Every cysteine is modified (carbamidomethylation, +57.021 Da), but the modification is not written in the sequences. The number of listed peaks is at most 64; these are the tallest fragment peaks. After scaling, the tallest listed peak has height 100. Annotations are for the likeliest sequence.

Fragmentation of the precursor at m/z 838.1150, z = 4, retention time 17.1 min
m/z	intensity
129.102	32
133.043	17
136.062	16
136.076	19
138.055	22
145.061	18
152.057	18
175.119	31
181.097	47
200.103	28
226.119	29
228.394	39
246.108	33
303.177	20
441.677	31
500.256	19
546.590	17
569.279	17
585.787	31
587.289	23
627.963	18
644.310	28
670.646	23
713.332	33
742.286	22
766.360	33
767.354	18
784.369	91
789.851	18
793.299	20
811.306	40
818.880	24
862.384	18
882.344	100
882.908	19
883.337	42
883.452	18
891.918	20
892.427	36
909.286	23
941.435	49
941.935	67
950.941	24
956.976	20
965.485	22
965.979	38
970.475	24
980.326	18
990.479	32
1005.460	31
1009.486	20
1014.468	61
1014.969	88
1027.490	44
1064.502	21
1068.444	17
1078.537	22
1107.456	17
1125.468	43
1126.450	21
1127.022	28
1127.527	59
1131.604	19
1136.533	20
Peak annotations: 175.119: y1, 303.177: y2, 742.286: y6, 909.286: y7, 980.326: y8, 145.061: b2, 246.108: b3, 1014.468: b20^2, 500.256: y4-98, 587.289: y5-98, 644.310: y6-98, 811.306: y7-98, 882.344: y8-98, 441.677: y8-98^2, 1068.444: y10-98, 1125.468: y11-98, 1131.604: b12-98, 941.435: b19-18^2, 965.485: b20-98^2, 1005.460: b20-18^2, 1127.022: b23-18^2, 941.935: b19-18^2 isotope, 965.979: b20-98^2 isotope, 1014.969: b20^2 isotope, 1127.527: b23-18^2 isotope
Peptide matches:
#1 SGTPAVGAHRKS[+79.9663]PTADQGTQVGSVAS[+79.9663]GSS[+79.9663]QQR (likely, 70%)
#2 SGTPAVGAHRKS[+79.9663]PTADQGTQVGSVAS[+79.9663]GS[+79.9663]SQQR (long shot, 10%)
#3 anything else (long shot, 20%)
Measured neutral mass: 3348.431 Da

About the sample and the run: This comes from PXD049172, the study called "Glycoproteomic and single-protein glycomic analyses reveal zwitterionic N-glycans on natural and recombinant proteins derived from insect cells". Species in the dataset: Spodoptera frugiperda and Trichoplusia ni. Peptides were produced with trypsin as the protease. The instrument in this experiment was Orbitrap Exploris 480.